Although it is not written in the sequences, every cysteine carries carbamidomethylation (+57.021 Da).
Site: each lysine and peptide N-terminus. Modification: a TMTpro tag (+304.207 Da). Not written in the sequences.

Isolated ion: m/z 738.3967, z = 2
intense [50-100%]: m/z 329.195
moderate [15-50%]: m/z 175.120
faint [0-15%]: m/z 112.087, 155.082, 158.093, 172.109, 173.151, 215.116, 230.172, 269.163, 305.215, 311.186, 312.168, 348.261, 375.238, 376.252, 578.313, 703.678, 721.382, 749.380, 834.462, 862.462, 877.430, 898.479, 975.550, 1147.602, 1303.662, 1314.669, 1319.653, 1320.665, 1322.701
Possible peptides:
1. ASDGNLLGDPGR, secure
Modifications: only the fixed ones
Molecular formula: C55[13C]7H103N17[15N]2O22
Error: +5.9 ppm
Share of listed intensity explained: 83%
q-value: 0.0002
Taxon: Mus musculus
Order taken from the database: S2-D3, G4-N5, G8-D9, P10-G11
Marked peaks: imm(R-17) = 112.09, int(PG) = 155.08, y1-17 = 158.09, y1 = 175.12, y2-17 = 215.12, whole tag = 305.22, y3-18 = 311.19, y3-17 = 312.17, y3 = 329.20, a1 = 348.26, b1 = 376.25, b3 = 578.31, a5 = 721.38, b5 = 749.38, b6 = 862.46, y9 = 898.48, b7 = 975.55, b9 = 1147.60

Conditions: organism=Mus musculus. Sample conditions: material: medial prefrontal cortex. Enzymatic digestion was performed using trypsin. The peptides were measured on Orbitrap Fusion Lumos.